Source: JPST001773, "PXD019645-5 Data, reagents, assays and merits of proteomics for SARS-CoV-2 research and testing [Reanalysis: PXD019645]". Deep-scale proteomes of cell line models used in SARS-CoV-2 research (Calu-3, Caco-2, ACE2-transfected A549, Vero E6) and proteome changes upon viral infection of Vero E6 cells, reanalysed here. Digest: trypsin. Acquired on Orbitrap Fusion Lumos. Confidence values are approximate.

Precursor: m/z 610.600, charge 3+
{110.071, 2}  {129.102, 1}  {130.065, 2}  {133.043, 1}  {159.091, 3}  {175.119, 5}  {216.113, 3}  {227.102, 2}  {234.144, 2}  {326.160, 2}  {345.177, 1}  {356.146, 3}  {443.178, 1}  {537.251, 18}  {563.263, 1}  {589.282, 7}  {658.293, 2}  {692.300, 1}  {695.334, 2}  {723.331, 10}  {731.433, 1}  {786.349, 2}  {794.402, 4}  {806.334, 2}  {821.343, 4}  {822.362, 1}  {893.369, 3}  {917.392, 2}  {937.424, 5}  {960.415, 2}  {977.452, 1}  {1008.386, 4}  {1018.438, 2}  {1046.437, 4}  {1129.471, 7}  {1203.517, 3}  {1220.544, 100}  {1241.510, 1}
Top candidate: HRQDWVDSGC(cam)PEESK (99%)
Mods: carbamidomethylation on C10
Formula: C75H112N24O28S
Calculated mass: 1828.7799 Da
Share of listed intensity explained: 31%
Cleavages seen: 7 of 14
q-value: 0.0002
Peak identities: 110.071 = immonium H, 129.102 = y1-H2O, 133.043 = immonium C(cam), 159.091 = immonium W, 234.144 = y2, 345.177 = y3-H2O, 356.146 = int PEE, 443.178 = int PEES, 537.251 = b4, 589.282 = y5, 695.334 = a5, 723.331 = b5, 806.334 = y7, 893.369 = y8, 937.424 = b7, 1008.386 = y9, 1241.510 = b10